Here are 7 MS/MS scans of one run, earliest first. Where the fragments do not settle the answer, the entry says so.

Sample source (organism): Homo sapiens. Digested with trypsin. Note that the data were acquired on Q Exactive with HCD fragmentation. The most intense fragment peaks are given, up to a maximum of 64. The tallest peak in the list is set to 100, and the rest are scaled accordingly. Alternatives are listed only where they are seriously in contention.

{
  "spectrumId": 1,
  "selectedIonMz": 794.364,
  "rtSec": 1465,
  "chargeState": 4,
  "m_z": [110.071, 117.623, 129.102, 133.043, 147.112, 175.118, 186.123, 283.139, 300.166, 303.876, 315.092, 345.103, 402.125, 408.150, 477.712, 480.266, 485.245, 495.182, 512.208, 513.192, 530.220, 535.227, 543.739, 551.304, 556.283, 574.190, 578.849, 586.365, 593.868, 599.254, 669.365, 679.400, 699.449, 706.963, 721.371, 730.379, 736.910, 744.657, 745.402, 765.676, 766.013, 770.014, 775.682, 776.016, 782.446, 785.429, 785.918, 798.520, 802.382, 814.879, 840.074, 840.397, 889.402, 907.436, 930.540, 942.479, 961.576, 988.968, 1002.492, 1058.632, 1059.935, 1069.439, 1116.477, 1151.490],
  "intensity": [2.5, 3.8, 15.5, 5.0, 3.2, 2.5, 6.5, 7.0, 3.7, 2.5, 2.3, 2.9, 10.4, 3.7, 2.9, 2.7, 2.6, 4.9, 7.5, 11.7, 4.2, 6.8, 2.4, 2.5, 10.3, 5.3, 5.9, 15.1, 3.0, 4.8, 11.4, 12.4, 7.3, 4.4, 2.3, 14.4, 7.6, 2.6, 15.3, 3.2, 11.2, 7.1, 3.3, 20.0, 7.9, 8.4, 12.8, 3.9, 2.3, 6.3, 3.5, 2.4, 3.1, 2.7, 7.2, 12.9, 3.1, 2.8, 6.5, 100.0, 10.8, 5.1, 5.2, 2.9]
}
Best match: VRSHAC[+57.0215]ENDQYGKPGGC[+57.0215]SDIC[+57.0215]LLANSHK via the M+1 peak
Confidence: secure, 99%
Competing matches: none in contention
Marked peaks: imm H 110.071, y1-H2O 129.102, imm C(cam) 133.043, y1 147.112, b8^2+ 477.712, b4 480.266, y4 485.245, b9^2+ 535.227, b5 551.304, y5 556.283, internal PGGC[+57.0215]SD 574.190, b10^2+ 599.254, y6 669.365, b19^3+ 706.963, b20^3+ 744.657, y7 782.446, y15^2+ 814.879, y17^2+ 907.436, y8 942.479, y18^2+ 988.968, b19^2+ 1059.935, b9 1069.439, b20^2+ 1116.477

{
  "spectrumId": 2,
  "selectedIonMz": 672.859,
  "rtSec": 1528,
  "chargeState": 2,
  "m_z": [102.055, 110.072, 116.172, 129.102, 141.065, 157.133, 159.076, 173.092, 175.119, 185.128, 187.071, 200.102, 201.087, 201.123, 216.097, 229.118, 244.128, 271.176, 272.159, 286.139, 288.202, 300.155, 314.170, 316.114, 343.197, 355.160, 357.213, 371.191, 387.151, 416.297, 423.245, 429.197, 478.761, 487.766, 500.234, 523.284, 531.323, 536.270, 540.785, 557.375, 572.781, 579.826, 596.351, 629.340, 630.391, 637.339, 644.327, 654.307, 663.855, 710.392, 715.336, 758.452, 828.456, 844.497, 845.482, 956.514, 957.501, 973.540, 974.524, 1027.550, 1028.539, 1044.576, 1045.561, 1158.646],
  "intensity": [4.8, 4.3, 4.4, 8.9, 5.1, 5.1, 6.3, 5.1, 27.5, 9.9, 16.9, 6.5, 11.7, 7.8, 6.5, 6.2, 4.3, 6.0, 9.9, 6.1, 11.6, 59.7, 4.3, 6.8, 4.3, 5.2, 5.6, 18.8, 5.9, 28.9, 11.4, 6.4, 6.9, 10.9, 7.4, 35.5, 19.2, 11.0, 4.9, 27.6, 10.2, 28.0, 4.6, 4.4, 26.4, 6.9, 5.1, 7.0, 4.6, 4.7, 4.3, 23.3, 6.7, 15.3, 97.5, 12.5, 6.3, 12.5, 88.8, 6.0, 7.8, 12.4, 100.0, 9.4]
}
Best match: ADIAESQVN[+0.9840]KLR
Confidence: secure, 99%
Competing matches: none in contention
Marked peaks: imm E 102.055, internal IA-CO 157.133, a2 159.076, internal AE-CO 173.092, y1 175.119, internal IA 185.128, b2 187.071, internal AE 201.087, internal DI-CO 201.123, internal SQ 216.097, internal DI 229.118, internal N[+0.9840]K 244.128, y2-NH3 271.176, a3 272.159, y2 288.202, b3 300.155, internal IAE 314.170, a4 343.197, internal N[+0.9840]KL 357.213, b4 371.191, y3 416.297, y7^2+ 423.245, internal DIAE 429.197, y8-H2O^2+ 478.761, y8^2+ 487.766, b5 500.234, y9^2+ 523.284, y4 531.323, y10^2+ 579.826, y5 630.391, y11^2+ 637.339, parent-H2O^2+ 663.855, y6 758.452, y7-NH3 828.456, y7 845.482, y8-H2O 956.514, y8-NH3 957.501, y8 974.524, y9-H2O 1027.550, y9-NH3 1028.539, y9 1045.561, y10 1158.646

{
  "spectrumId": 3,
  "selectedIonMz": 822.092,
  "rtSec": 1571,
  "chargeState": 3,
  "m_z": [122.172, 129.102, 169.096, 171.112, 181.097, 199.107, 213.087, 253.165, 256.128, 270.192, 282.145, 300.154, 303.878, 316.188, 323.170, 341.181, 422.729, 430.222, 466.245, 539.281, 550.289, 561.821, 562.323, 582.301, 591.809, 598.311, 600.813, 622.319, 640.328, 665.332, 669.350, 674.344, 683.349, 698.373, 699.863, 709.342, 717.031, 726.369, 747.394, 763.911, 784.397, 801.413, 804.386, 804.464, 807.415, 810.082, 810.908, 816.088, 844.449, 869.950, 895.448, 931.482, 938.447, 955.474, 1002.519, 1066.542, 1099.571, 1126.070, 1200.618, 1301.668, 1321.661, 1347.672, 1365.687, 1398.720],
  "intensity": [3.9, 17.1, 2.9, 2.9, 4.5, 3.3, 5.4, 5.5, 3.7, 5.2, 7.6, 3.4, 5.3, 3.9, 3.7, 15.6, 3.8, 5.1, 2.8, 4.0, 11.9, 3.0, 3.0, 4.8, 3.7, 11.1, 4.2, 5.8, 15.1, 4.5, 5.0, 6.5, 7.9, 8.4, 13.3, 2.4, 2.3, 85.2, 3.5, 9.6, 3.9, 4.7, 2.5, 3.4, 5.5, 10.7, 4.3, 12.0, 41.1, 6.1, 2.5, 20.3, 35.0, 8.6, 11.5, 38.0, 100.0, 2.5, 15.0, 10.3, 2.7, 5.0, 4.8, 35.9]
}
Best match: LRC[+57.0215]PAQPDKPTTPASPSTSRPSL
Confidence: secure, 99%
Competing matches: none in contention
Marked peaks: internal PA 169.096, internal PT-CO 171.112, internal PT-H2O 181.097, internal PT 199.107, internal PD 213.087, b2-NH3 253.165, internal PAS 256.128, b2 270.192, internal PTT-H2O 282.145, internal PTT 300.154, y3 316.188, internal PDK 341.181, y8^2+ 422.729, b3 430.222, y9^2+ 466.245, internal PDKPT 539.281, y11^2+ 550.289, b10^2+ 582.301, y12-H2O^2+ 591.809, b5 598.311, y12^2+ 600.813, internal PDKPTT 640.328, b12-H2O^2+ 674.344, b12^2+ 683.349, a6 698.373, y14^2+ 699.863, b6-NH3 709.342, b6 726.369, y7 747.394, y15^2+ 763.911, y22^3+ 784.397, b15^2+ 810.908, parent-H2O^3+ 816.088, y8 844.449, y17^2+ 869.950, y9 931.482, b8 938.447, y10 1002.519, b9 1066.542, y11 1099.571, y12 1200.618, y13 1301.668, b12-H2O 1347.672, b12 1365.687, y14 1398.720

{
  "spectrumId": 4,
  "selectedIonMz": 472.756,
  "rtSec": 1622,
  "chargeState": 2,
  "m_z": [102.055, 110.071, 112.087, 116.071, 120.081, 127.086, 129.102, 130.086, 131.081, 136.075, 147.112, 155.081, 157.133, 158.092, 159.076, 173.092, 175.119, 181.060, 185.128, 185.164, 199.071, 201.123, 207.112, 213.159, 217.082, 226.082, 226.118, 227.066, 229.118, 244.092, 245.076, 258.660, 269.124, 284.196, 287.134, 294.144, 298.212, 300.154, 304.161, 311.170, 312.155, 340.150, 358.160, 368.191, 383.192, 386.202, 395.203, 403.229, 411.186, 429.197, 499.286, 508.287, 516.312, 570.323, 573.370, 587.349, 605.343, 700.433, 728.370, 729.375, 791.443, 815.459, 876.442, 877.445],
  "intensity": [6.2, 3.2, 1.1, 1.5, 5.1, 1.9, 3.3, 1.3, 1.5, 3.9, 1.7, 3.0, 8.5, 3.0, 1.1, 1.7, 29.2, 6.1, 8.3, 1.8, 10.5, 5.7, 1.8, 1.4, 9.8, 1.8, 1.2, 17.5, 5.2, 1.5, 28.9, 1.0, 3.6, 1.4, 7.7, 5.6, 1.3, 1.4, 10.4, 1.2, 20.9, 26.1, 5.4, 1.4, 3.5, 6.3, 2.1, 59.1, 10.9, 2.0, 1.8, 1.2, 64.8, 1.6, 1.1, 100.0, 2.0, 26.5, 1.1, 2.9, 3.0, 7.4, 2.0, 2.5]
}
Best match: EN[+0.9840]IAIVER
Confidence: secure, 99%
Competing matches: none in contention
Marked peaks: a1 102.055, imm R-NH3 112.087, internal IA-CO 157.133, y1-NH3 158.092, y1 175.119, internal IA 185.128, internal IV-CO 185.164, internal N[+0.9840]I-CO 201.123, internal IV 213.159, a2 217.082, b2-H2O 227.066, internal N[+0.9840]I 229.118, b2 245.076, y4^2+ 258.660, internal AIV 284.196, y2-NH3 287.134, internal IAI 298.212, internal N[+0.9840]IA 300.154, y2 304.161, b3-H2O 340.150, b3 358.160, y3-NH3 386.202, y3 403.229, b4-H2O 411.186, b4 429.197, y4-NH3 499.286, y4 516.312, y5-NH3 570.323, y5 587.349, y6 700.433, y7 815.459

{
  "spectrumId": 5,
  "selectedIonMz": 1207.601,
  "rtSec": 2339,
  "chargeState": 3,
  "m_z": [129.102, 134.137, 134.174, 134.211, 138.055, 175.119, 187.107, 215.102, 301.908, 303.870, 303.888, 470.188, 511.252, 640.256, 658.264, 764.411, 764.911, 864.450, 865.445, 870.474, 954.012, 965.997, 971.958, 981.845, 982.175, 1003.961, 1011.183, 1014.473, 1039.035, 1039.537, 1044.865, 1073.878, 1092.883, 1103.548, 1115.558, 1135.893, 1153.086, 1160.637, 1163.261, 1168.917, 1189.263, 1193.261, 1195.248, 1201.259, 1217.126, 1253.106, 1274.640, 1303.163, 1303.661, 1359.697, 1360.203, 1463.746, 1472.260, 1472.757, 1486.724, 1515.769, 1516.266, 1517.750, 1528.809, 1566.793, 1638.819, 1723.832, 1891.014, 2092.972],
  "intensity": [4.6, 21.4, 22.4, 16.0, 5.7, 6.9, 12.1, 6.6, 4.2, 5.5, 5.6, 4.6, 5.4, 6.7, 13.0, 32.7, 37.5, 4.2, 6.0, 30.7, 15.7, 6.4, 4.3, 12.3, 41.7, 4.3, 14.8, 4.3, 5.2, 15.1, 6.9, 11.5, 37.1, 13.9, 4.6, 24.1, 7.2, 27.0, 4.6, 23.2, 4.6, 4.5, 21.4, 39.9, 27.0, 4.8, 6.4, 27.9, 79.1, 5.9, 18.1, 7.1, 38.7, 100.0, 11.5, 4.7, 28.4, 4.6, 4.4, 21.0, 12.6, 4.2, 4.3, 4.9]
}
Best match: DVEGSTSPQIGDKVEFSISDKQRPGQQVATC[+57.0215]VR via the M+2 peak
Confidence: favoured, 80%
Competing matches: DVEGSTSPQ[+0.9840]IGDKVEFSISDKQRPGQQVATC[+57.0215]VR via the M+1 peak, outside chance, 5%
The 1 Da shift has two readings: isotope or deamidation.
Marked peaks (best match): y1 175.119, a2 187.107, b2 215.102, b5-H2O 470.188, internal PQIGD 511.252, b7-H2O 658.264, y13^2+ 764.411, y13^2+ iso1 764.911, y15^2+ 865.445, b10 1014.473, y18^2+ 1039.035, y18^2+ iso1 1039.537, y19^2+ 1103.548, y10 1115.558, y20^2+ 1153.086, parent-NH3^3+ 1201.259, y21^2+ 1217.126, y22^2+ 1274.640, y23^2+ 1303.163, y23^2+ iso1 1303.661, y24^2+ 1359.697, y24^2+ iso1 1360.203, y26-NH3^2+ 1463.746, y26^2+ 1472.260, y26^2+ iso1 1472.757, y27^2+ 1515.769, y27^2+ iso1 1516.266

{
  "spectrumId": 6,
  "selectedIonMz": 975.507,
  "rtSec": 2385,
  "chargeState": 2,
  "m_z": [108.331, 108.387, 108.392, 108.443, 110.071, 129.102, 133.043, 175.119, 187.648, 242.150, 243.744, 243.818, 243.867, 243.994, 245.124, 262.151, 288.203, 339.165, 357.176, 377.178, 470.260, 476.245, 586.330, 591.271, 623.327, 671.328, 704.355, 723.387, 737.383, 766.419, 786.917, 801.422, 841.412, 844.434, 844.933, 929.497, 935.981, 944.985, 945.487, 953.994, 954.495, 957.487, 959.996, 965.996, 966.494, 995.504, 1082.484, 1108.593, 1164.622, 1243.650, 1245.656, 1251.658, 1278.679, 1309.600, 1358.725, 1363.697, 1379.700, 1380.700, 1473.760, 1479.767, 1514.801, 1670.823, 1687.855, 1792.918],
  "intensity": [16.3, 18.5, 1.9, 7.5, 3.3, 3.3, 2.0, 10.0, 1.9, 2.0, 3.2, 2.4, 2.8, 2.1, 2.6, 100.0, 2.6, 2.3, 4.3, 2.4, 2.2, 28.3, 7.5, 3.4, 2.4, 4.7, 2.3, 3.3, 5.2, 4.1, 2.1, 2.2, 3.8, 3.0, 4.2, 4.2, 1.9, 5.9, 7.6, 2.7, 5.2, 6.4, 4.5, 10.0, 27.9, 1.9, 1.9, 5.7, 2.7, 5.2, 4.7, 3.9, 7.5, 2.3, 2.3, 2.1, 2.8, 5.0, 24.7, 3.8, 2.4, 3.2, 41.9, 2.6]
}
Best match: GLC[+57.0215]SPRPNILHLDVDSR via the M+1 peak
Confidence: secure, 99%
Competing matches: none in contention
Marked peaks: imm H 110.071, imm C(cam) 133.043, y1 175.119, y2-NH3 245.124, y2 262.151, y3 377.178, y4 476.245, y5 591.271, b11^2+ 623.327, b6 671.328, y6 704.355, b13^2+ 737.383, y13^2+ 766.419, b14^2+ 786.917, y14-NH3^2+ 801.422, y7 841.412, b15^2+ 844.434, b15^2+ iso1 844.933, y8 954.495, parent-H2O^2+ 965.996, parent-NH3^2+ 966.494, b9 995.504, b10 1108.593, b11 1245.656, y11 1278.679, b12 1358.725, b13 1473.760, y13-NH3 1514.801, b15-NH3 1670.823, b15 1687.855

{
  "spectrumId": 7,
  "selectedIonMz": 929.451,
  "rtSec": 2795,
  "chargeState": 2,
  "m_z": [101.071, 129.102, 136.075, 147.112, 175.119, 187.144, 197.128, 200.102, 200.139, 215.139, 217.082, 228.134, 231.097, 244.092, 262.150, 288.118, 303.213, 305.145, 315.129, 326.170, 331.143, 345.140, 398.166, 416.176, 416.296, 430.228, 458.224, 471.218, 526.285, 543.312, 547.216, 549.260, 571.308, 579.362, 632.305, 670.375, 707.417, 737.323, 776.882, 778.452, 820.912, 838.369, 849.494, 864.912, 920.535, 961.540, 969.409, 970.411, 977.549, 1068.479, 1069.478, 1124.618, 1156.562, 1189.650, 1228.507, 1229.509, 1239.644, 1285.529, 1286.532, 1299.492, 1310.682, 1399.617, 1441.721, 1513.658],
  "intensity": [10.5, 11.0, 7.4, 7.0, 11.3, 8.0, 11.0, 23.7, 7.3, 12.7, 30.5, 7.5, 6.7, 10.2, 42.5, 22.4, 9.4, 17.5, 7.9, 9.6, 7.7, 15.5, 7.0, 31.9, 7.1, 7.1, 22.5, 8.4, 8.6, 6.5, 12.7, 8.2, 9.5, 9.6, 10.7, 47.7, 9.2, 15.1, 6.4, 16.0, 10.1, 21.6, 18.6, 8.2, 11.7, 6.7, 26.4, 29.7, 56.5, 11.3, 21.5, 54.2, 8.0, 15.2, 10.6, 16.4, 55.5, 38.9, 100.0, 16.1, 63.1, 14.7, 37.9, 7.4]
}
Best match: TDAQMADFGAAAQYLRK via the M+1 peak
Confidence: secure, 99%
Competing matches: none in contention
Marked peaks: imm Q 101.071, y1-H2O 129.102, imm Y 136.075, y1 147.112, internal AQ 200.102, b2 217.082, b3 288.118, y2 303.213, internal DAQ 315.129, internal AQM 331.143, b4-H2O 398.166, b4 416.176, y3 416.296, b5 547.216, y4 579.362, y5 707.417, y14-NH3^2+ 776.882, y6 778.452, y15^2+ 820.912, y7 849.494, y8 920.535, y9 977.549, y10 1124.618, y11 1239.644, y12 1310.682, y13 1441.721